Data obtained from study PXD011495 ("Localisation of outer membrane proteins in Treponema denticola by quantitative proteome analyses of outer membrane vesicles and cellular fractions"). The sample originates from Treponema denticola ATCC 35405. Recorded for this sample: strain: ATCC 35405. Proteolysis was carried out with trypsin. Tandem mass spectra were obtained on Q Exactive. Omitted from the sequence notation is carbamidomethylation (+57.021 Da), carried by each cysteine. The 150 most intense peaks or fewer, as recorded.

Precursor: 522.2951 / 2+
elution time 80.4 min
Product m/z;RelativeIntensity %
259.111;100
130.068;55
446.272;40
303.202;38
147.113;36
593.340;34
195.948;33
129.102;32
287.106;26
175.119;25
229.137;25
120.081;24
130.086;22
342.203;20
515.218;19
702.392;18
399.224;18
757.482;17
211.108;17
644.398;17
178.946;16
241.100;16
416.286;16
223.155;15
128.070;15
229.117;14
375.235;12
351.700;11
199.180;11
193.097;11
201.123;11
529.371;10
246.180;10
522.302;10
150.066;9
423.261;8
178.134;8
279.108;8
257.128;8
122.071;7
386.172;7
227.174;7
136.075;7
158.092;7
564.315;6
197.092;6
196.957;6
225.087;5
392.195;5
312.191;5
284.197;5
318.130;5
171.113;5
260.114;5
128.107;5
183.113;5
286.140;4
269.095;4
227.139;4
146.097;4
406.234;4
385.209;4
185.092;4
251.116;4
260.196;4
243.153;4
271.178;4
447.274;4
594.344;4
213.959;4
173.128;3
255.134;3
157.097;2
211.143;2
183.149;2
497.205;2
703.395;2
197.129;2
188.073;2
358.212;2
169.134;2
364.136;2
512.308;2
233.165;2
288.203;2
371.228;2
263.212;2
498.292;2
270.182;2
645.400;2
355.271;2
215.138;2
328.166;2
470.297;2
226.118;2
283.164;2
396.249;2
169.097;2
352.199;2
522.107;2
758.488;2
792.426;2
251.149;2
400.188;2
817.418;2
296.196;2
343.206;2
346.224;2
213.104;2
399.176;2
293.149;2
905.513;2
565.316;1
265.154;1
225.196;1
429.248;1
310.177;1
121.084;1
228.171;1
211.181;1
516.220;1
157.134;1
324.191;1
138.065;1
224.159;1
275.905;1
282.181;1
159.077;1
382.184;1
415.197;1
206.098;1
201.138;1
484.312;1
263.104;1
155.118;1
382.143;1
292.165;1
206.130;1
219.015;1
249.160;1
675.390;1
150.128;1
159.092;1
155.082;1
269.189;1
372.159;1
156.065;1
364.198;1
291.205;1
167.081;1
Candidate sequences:
- [Delta:H(2)C(2)]-EMLDLIGVK (90%)
Theoretical neutral mass: 1042.5733 Da; Precursor error: +2.3 ppm; Cleavages seen: 8 of 8; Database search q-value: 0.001; From protein: Glycine cleavage system P protein, subunit 1 (gcvP1, Q73M84); Protein positions: 14-22
Fragment ions: 147.11 y1+; 246.18 y2+; 303.20 y3+; 416.29 y4+; 529.37 y5+; 644.40 y6+; 757.48 y7+; 156.07 b1+; 287.11 b2+; 400.19 b3+; 515.22 b4+; 129.10 y1-H2O+; 130.09 y1-NH3+; 228.17 y2-H2O+; 269.10 b2-H2O+; 497.21 b4-H2O+; 128.07 a1+; 259.11 a2+; 270.18 int. IGV; 284.20 int. LIG; 342.20 int. LDL; 399.22 int. DLIG; 260.11 a2+ isotope; 343.21 int. LDL isotope; 516.22 b4+ isotope; 645.40 y6+ isotope; 758.49 y7+ isotope